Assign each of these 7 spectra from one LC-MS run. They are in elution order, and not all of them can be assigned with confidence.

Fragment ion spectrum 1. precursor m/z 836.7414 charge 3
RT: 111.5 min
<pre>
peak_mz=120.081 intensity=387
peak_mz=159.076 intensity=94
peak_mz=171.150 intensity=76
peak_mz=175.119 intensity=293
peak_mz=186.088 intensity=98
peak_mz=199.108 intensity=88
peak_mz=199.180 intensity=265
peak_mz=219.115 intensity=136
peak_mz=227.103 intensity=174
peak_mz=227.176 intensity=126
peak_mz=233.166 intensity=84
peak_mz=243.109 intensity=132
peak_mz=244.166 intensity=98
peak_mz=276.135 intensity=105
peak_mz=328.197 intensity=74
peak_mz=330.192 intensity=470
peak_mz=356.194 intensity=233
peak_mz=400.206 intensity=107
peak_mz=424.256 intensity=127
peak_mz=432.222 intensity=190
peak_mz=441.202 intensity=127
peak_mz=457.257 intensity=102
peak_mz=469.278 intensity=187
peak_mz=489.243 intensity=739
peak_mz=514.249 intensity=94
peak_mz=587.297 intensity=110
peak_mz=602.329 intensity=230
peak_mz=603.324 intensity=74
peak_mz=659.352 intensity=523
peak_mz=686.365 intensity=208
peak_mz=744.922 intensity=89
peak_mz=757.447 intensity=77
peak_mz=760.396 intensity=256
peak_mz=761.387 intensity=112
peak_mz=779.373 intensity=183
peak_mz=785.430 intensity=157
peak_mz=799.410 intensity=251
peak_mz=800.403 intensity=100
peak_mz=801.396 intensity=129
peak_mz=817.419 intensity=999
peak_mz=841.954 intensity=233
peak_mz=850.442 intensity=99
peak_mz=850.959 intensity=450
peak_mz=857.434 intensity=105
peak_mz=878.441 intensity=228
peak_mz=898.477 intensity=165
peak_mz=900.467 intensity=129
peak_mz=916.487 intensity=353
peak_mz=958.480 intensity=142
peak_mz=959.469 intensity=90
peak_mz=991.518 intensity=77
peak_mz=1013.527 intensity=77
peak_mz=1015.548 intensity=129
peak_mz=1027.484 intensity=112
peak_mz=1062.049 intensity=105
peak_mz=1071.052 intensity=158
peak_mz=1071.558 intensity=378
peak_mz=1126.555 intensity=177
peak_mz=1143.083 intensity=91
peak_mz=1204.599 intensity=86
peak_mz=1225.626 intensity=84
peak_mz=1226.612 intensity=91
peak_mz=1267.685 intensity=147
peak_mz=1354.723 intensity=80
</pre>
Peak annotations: y1 +R 175.119, y7 857.434, y8 +T 958.480, y9 +L 1071.558, y11 +PV 1267.685, y12 +S 1354.723, y15^2 +MVD 850.442, b3 +GAF 276.135, immonium F 120.081
Matches:
1) GAFAFEGQMVDSPVLTHAETMLR selected as M+1 - good

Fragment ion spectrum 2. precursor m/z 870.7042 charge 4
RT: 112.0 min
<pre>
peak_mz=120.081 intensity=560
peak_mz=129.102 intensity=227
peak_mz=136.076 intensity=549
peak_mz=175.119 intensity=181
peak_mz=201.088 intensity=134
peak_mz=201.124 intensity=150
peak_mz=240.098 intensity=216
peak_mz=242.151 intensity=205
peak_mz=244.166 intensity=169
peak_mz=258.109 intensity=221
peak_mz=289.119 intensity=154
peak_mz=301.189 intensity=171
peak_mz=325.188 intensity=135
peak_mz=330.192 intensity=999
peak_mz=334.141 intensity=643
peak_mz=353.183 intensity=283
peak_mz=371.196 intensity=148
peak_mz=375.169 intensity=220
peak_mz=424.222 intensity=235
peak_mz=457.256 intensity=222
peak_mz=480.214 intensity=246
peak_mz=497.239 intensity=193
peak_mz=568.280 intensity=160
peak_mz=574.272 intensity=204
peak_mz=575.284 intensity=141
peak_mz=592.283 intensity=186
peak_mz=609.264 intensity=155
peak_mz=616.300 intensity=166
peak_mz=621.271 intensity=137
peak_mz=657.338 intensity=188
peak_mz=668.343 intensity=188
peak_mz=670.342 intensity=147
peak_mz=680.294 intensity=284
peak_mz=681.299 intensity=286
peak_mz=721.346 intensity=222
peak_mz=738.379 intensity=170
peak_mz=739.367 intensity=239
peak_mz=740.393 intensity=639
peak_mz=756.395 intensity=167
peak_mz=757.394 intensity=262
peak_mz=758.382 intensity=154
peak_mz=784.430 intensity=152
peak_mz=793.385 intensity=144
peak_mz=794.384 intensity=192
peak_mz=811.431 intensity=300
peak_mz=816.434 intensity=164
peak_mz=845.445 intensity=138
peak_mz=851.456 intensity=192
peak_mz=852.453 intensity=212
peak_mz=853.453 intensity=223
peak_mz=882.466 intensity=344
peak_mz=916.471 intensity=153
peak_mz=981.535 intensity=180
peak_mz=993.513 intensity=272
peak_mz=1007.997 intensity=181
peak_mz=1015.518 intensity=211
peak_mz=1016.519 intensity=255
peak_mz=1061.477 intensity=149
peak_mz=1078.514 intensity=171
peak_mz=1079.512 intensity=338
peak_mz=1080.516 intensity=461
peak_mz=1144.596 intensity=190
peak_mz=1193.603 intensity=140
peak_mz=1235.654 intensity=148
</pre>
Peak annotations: y2 +PK 244.166, y8 740.393, y9 +A 811.431, y10 +A 882.466, y11 +V 981.535, y12 +Y 1144.596, y1-18 129.102, y25-17^2 1235.654, b17-18^2 916.471, b19-18^2 1016.519, EAG-18 internal 240.098, GLA internal 242.151, EAG internal 258.109, PEAGAA internal 497.239, immonium F 120.081, immonium Y 136.076
Matches:
1) FAPYN[+0.9840]LSPTAIRPSYGLAEATLYVAAPEAGAAPK selected as M+1 - tentative
2) FAPYNLSPTAIRPSYGLAEATLYVAAPEAGAAPK selected as M+2 - speculative

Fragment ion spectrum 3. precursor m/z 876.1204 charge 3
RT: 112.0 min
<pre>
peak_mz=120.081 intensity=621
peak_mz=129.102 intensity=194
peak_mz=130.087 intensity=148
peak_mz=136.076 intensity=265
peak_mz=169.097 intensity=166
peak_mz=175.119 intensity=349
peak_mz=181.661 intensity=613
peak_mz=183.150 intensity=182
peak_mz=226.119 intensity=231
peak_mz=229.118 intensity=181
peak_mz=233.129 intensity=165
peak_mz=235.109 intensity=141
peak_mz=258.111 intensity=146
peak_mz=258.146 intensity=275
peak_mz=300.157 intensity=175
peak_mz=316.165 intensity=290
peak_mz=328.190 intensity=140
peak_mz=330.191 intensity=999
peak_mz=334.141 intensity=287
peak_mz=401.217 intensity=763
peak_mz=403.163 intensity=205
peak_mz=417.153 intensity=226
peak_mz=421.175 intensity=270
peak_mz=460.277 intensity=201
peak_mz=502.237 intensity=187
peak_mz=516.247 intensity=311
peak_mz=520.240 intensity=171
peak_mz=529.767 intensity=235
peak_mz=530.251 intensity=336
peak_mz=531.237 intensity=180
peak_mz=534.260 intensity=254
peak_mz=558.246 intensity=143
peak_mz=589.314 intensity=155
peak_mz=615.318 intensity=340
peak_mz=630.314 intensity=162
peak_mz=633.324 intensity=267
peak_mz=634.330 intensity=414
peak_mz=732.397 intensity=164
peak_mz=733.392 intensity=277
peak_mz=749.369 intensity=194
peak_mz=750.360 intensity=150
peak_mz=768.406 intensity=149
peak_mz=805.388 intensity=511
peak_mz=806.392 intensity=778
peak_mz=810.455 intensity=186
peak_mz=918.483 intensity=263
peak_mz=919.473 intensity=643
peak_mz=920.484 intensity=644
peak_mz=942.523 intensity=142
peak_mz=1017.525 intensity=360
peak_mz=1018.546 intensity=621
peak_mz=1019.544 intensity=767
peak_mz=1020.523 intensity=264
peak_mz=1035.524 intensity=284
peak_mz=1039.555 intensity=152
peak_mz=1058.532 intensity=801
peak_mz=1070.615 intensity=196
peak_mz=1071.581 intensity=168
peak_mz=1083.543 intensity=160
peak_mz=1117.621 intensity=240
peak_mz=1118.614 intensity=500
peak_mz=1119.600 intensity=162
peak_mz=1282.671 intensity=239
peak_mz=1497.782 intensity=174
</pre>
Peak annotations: y1 +R 175.119, y3 +PE 401.217, y4 +D 516.247, y10 1058.532, y10^2 529.767, b2 +ID 229.118, b3 +A 300.157, b8 810.455, b10 +SW 1083.543, immonium F 120.081
Matches:
1) IDALSRPGSWLASNVPGAGFLDPER selected as M+1 - good

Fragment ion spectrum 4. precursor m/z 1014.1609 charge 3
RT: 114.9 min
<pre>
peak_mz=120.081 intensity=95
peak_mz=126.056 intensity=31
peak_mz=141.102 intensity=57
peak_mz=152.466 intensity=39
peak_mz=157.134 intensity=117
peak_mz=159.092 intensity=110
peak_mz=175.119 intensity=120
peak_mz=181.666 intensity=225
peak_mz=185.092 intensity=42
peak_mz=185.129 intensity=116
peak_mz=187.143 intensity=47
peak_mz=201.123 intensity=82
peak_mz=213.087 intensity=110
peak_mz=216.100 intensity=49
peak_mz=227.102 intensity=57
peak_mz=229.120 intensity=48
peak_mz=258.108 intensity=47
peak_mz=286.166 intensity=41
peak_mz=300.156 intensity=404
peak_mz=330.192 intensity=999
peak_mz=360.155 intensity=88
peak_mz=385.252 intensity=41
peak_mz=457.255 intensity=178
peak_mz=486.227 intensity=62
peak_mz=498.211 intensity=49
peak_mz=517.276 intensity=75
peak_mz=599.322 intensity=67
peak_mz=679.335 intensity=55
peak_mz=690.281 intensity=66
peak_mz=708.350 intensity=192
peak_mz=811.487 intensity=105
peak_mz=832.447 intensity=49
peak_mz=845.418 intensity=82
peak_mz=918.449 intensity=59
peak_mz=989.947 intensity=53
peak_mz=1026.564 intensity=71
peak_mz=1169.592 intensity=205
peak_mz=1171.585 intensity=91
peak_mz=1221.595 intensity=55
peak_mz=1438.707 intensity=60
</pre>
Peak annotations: y1 +R 175.119, y3 +YC[+57.0215] 498.211, y5 +PL 708.350, y6 +H 845.418, y10 1169.592, y13 +GPD 1438.707, b2 +AL 185.129, b3 +D 300.156, b5 +LW 599.322, a2 157.134, AGS internal 216.100, PDF internal 360.155, immonium F 120.081, immonium W 159.092
Matches:
1) ALDLWPDFAGSDLVTGPDGPVAHPLYC[+57.0215]R selected as M+1 - good

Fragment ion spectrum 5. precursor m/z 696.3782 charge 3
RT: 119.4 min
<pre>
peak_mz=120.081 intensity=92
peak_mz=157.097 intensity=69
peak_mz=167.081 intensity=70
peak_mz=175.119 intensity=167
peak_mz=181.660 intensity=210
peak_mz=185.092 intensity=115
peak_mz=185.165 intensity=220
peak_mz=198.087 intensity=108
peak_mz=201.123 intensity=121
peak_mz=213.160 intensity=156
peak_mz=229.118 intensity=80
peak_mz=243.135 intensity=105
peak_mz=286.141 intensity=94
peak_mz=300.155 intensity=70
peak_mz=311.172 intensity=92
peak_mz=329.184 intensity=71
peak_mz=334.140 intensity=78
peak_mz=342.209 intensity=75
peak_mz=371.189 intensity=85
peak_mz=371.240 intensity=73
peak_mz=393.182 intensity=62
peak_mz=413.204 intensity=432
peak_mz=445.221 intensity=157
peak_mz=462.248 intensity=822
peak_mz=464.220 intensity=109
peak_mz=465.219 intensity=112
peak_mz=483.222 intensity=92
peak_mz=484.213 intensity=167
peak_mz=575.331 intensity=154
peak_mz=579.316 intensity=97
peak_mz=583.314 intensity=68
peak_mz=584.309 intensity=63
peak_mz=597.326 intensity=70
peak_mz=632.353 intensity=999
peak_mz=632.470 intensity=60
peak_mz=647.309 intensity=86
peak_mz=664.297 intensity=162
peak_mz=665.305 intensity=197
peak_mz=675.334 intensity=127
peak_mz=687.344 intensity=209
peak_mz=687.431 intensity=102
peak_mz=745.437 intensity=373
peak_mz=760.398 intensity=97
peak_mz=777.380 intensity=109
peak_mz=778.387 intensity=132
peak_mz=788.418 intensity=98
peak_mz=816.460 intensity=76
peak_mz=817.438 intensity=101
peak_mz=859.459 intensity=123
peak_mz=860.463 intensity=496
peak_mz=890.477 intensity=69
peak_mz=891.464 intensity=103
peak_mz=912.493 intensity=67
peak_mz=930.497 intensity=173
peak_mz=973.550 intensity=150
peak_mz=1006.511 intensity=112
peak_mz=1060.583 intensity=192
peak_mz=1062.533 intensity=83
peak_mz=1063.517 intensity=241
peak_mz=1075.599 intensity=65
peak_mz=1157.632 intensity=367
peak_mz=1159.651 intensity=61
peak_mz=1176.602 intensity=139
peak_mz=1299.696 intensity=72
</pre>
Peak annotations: y1 +R 175.119, y3 +PW[+3.9949] 462.248, y4 +I 575.331, y5 +G 632.353, y6 +I 745.437, y7 +D 860.463, y8 +L 973.550, y9 +S 1060.583, y10 +P 1157.632, y10^2 579.316, y12 +AA 1299.696, b2 +VL 213.160, b6 675.334, b7 +L 788.418, b8 +A 859.459, b9 +A 930.497, y3-17 445.221, b9-18 912.493, a2 185.165, PS-28 internal 157.097, PS-18 internal 167.081, PS internal 185.092, SL internal 201.123, LD internal 229.118, LE internal 243.135, DIG internal 286.141, GEL internal 300.155, EFG internal 334.140, PSLD internal 413.204, immonium F 120.081
Matches:
1) VLEFGELAAPSLDIGIPW[+3.9949]R - good

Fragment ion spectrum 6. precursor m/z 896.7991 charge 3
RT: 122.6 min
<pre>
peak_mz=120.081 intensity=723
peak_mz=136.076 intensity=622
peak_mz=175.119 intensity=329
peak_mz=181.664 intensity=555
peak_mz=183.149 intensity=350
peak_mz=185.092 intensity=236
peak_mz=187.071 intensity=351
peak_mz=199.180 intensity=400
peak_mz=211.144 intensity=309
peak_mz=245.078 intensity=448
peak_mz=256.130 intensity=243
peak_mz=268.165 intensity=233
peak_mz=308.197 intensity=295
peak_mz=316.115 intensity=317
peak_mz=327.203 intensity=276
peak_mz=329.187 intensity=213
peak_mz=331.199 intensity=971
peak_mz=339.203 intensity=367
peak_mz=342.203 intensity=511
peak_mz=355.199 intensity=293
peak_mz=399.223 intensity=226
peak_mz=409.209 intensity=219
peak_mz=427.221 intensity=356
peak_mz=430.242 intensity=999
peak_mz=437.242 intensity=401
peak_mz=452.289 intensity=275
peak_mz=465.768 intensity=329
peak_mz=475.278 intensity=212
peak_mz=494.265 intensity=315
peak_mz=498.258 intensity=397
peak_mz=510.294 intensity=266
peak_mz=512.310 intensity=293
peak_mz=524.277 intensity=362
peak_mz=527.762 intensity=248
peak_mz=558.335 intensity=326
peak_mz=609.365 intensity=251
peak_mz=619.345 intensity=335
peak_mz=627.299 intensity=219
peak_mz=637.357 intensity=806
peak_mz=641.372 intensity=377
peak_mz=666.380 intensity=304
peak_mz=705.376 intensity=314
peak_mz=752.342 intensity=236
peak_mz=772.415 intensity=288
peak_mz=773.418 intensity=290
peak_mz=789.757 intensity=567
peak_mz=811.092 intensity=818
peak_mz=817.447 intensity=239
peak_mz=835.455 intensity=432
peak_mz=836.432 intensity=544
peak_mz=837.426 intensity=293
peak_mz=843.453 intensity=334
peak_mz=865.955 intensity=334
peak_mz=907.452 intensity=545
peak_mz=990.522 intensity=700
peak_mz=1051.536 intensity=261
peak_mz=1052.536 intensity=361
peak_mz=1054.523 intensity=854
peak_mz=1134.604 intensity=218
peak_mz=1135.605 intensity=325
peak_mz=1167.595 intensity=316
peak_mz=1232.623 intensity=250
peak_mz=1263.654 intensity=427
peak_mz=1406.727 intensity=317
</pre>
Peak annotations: y1 +R 175.119, y4 +PSA 430.242, y5 +K 558.335, y6 +M[+15.9949] 705.376, y8 +AM 907.452, y9 +F 1054.523, y9^2 527.762, y10 +I 1167.595, b4 355.199, y6-64 641.372, y7-64 772.415, y8-64 843.453, y9-64 990.522, y23-17^2 1263.654, a4 327.203, PSA internal 256.130, GLP internal 268.165, LPP internal 308.197, ADE internal 316.115, SIPT internal 399.223, PLES internal 427.221, PPLE internal 437.242, PTLAD internal 498.258, PPLES internal 524.277, PTLADE internal 627.299, PPLESI internal 637.357, immonium F 120.081, y7-64+i 773.418
Matches:
1) SGLPPLESIPTLADEIFAMM[+15.9949]KPSAR selected as M+1 - fair
2) SGLPPLESIPTLADEIFAM[+15.9949]MKPSAR selected as M+1 - speculative

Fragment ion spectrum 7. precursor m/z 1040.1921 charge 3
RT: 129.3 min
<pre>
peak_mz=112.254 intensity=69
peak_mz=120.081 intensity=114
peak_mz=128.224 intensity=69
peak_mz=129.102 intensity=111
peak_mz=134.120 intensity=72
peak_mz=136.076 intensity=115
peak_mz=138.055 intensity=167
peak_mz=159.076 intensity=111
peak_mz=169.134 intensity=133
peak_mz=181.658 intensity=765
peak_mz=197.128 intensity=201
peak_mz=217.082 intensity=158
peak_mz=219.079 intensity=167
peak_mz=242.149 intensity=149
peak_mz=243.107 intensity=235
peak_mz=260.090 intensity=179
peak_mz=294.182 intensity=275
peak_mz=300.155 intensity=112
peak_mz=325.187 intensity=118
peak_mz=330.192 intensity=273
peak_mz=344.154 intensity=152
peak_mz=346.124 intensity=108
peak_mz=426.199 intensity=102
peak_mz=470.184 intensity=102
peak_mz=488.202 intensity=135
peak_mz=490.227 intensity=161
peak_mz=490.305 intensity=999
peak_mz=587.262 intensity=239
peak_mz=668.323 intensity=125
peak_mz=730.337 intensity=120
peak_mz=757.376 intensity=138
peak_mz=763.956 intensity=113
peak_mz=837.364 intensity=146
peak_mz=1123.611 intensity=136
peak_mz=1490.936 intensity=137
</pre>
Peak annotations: y2 +FK 294.182, y3^2 +V 197.128, y4 +P 490.305, b3 +SGD 260.090, b5 +LD 488.202, b6 +V 587.262, b8 +VA 757.376, y1-18 129.102, b5-18 470.184, b7-18 668.323, VAE internal 300.155, immonium F 120.081
Matches:
1) SGDLDVVAEVDDEQIAEVLGNWTGIPVFK selected as M+3 - good

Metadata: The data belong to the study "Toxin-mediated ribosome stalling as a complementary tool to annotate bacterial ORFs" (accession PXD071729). Organism: Mycobacterium tuberculosis H37Rv. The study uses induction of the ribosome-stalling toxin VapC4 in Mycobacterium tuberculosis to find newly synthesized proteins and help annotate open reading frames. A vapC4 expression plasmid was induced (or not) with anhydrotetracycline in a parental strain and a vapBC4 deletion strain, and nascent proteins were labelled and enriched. The enzyme used for digestion was trypsin. Measured on Orbitrap Eclipse.